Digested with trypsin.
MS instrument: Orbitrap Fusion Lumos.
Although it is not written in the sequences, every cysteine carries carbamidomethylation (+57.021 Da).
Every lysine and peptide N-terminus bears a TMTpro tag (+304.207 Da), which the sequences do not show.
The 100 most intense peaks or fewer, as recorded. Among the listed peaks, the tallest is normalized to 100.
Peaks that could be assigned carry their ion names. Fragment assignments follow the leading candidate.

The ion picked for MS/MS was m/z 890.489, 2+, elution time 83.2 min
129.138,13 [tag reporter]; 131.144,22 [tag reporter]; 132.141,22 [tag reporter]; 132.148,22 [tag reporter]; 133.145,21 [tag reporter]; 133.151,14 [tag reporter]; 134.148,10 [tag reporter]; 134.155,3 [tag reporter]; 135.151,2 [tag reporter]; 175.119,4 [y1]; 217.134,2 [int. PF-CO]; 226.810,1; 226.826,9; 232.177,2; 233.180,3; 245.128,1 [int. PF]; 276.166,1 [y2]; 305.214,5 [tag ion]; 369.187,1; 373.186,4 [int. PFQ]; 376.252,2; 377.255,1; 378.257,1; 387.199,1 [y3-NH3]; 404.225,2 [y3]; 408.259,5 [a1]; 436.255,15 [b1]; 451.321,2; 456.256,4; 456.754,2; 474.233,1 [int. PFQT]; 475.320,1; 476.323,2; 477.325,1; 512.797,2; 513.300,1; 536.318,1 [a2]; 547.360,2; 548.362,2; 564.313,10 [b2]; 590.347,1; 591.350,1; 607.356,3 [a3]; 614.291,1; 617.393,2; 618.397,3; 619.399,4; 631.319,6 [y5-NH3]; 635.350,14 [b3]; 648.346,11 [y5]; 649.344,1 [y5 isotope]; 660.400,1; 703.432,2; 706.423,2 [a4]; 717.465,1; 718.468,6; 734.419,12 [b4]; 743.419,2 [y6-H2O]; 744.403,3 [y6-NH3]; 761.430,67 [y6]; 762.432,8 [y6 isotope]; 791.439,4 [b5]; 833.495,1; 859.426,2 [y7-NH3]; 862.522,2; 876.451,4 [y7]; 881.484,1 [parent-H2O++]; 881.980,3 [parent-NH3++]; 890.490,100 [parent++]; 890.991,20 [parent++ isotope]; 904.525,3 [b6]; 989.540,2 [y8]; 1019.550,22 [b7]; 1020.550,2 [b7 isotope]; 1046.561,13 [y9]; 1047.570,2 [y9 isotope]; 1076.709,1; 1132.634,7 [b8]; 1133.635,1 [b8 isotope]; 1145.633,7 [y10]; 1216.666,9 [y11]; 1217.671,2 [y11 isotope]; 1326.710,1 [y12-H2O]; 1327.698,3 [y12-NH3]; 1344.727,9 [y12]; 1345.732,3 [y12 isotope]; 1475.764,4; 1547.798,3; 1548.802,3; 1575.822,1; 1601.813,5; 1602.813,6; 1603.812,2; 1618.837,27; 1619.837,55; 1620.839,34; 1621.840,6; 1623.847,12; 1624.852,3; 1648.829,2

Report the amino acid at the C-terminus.
R (arginine).

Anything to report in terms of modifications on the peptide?
None to report.

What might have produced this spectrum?
MQAVGLDLPFQTR (0.99)

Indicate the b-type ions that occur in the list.
b1, b2, b3, b4, b5, b6, b7 and b8.

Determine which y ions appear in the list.
y1, y2, y3, y5, y6, y7, y8, y9, y10, y11 and y12.

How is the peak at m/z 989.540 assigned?
m/z 989.540 is identified as y8, representing the last 8 residues (LDLPFQTR), charge 1+.

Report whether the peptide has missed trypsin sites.
No, none.